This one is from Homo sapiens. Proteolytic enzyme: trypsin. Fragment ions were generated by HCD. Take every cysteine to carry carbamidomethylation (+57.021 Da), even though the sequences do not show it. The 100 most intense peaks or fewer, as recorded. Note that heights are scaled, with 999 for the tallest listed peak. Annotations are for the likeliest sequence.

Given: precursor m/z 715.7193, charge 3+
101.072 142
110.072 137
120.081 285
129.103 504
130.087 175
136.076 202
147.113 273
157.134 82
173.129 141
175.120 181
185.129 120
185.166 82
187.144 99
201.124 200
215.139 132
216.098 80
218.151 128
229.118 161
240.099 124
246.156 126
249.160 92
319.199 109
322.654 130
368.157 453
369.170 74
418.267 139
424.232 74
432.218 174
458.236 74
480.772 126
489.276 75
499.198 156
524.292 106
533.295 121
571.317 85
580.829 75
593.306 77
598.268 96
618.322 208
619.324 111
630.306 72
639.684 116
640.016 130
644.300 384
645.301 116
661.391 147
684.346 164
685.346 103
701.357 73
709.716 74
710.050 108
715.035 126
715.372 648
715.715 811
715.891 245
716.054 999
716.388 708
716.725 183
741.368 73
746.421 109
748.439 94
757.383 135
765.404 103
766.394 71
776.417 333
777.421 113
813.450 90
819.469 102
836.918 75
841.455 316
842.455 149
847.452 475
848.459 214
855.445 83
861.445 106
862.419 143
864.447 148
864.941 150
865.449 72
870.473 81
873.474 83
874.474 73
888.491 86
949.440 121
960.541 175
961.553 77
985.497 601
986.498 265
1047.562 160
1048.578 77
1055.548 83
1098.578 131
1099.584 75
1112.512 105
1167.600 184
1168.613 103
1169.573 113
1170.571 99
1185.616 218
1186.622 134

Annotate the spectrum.
147.113 y1, 218.151 y2, 319.199 y3, 418.267 y4, 533.295 y5, 661.391 y6, 776.417 y7, 847.452 y8, 424.232 y8 2+, 960.541 y9, 480.772 y9 2+, 1047.562 y10, 524.292 y10 2+, 580.829 y11 2+, 639.684 y18 3+, 229.118 b2, 571.317 b5, 813.450 b7, 870.473 b8, 985.497 b9, 1098.578 b10, 1185.616 b11, 593.306 b11 2+, 864.447 b16 2+, 129.103 y1-H2O, 130.087 y1-NH3, 1167.600 b11-H2O, 855.445 b16-H2O 2+, 201.124 a2, 709.716 precursor-H2O 3+, 710.050 precursor-NH3 3+, 715.715 precursor 3+, 458.236 internal DSVR, 640.016 y18 3+ isotope, 716.054 precursor 3+ isotope, 716.388 precursor 3+ 2nd isotope, 716.725 precursor 3+ 3rd isotope, 777.421 y7 isotope, 848.459 y8 isotope, 864.941 b16 2+ isotope, 865.449 b16 2+ 2nd isotope, 961.553 y9 isotope, 986.498 b9 isotope, 1099.584 b10 isotope, 1168.613 b11-H2O isotope, 1186.622 b11 isotope

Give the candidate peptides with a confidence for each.
LDSVRLEGDLSLADKDVTAK, probability 99%